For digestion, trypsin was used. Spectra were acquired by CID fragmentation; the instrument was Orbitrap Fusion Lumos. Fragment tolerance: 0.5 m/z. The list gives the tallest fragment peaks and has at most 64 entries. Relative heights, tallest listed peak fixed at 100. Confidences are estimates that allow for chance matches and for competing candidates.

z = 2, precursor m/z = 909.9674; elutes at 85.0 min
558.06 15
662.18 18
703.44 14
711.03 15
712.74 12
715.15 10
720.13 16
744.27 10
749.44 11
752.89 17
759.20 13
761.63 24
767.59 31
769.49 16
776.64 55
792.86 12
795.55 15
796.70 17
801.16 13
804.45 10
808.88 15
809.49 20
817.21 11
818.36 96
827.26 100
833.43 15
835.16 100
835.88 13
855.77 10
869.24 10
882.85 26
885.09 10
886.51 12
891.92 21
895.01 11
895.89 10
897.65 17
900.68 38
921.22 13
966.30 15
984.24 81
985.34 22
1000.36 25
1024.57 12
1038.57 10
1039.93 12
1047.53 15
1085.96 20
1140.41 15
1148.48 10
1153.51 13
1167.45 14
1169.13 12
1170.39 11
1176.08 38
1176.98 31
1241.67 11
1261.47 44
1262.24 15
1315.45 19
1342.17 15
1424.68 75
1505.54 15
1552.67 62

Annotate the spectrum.
y5 = 558.06, y9 = 984.24, y10 = 1140.41, y11 = 1241.67, y13 = 1505.54, b7 = 835.16, b9 = 1047.53, b10 = 1148.48, b11 = 1261.47, b12 = 1424.68, b14 = 1552.67, b14++ = 776.64, b15++ = 827.26, y8-H2O = 869.24, y9-H2O = 966.30, b7-H2O = 817.21, b7-NH3 = 818.36, prec-H2O++ = 900.68, y9 iso1 = 985.34

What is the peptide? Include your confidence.
ITVYTTRPDTLYGATF
Confidence: very strong, 99%
Could also be: n/a

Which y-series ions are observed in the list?
y5, y9, y10, y11 and y13.

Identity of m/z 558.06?
m/z 558.06, ion y5, the last 5 residues (YGATF), charge 1+.